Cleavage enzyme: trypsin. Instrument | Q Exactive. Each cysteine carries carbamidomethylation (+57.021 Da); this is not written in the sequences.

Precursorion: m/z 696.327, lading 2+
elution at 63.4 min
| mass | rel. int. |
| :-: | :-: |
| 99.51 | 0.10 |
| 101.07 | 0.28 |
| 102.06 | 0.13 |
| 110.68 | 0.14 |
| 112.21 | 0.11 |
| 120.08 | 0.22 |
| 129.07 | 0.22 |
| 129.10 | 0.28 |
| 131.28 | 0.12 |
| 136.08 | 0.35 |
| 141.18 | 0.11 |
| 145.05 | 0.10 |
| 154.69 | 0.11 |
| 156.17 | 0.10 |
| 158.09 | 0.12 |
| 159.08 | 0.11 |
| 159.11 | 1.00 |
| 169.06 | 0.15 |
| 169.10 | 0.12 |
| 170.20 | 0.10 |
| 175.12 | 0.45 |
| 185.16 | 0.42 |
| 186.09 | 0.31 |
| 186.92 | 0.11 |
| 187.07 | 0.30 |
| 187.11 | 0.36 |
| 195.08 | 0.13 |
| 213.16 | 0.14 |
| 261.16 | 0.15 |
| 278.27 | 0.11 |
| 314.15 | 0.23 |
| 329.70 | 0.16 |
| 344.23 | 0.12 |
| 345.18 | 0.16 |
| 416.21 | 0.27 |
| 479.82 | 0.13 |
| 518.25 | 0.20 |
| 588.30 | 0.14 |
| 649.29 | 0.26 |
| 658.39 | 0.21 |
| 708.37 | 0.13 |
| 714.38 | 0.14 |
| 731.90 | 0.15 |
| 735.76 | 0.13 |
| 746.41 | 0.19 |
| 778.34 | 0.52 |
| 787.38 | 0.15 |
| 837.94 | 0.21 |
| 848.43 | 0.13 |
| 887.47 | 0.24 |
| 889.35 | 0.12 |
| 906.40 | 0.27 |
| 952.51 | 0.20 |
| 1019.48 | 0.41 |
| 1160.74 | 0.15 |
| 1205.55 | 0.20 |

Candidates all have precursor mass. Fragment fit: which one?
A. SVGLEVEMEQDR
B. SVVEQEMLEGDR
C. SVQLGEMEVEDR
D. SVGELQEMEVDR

Chosen: D (SVGELQEMEVDR).

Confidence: very high
Peak annotations:
159.11 → a2
778.34 → y6
175.12 → y1
1019.48 → y8
187.11 → b2
101.07 → immonium Q
906.40 → y7
649.29 → y5
518.25 → y4
1205.55 → y10
102.06 → immonium E
158.09 → y1-NH3
169.10 → b2-H2O